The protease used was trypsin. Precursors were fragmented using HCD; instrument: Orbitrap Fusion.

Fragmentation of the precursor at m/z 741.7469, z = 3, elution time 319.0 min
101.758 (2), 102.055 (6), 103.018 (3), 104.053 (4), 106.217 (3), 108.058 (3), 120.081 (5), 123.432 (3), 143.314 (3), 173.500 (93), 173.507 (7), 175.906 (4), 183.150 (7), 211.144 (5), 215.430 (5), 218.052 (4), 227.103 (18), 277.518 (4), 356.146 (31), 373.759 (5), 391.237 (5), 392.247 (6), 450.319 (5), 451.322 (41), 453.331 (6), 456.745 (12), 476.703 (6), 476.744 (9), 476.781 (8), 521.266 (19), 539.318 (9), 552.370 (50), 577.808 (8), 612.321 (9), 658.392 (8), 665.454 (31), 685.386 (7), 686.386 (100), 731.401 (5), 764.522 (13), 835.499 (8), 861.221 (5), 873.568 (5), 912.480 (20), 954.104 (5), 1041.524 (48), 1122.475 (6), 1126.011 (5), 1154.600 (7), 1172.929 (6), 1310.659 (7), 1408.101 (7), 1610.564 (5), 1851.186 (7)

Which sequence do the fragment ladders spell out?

Since the precursor at m/z 741.7469 has charge 3+, its neutral mass is 2222.219 Da.

Beginning at water plus a proton (19.018), read the y ions from the C-terminus:
y1 451.322: +432.304 = K(+304.21)
y2 552.370: +101.048 = T
y3 665.454: +113.084 = L/I
y4 764.522: +99.068 = V
From the end of the y ladder to the whole peptide (MH+): 1458.70 = a stretch that the mass alone does not identify

Start at 1.007 (a proton) and follow the b series from the N-terminus:
b1 392.247: +391.240 = S with the terminal +304.21
b2 539.318: +147.071 = F
b3 686.386: +147.068 = F
b5 912.480: +226.094 = possibly E + P
b6 1041.524: +129.044 = E
b7 1154.600: +113.076 = L/I

The complement of y 764.522 lies 305.11 from b 1154.600: a stretch that the mass alone does not identify

Reading, N- to C-terminus: (tmtpro)-SFF<gap 226.094>EL<gap 305.11>VLTK(tmtpro) (unresolved stretches are given as masses). Mass does not tell L from I, so L stands for either.

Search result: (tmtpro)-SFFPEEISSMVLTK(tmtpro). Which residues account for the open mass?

226.094 = PE (calculated 226.095)
305.11 = SSM (calculated 305.105)
Calculated mass 2222.215 Da; observed 2222.219 Da.

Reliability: high
Peak assignments: 451.322 y1+ | 552.370 y2+ | 665.454 y3+ | 764.522 y4+ | 392.247 b1+ | 539.318 b2+ | 686.386 b3+ | 912.480 b5+ | 1041.524 b6+ | 1154.600 b7+ | 373.759 y4-H2O++ | 1310.659 b9-H2O+ | 658.392 a3+ | 227.103 int PE | 356.146 int PEE | 102.055 imm(E) | 104.053 imm(M) | 120.081 imm(F)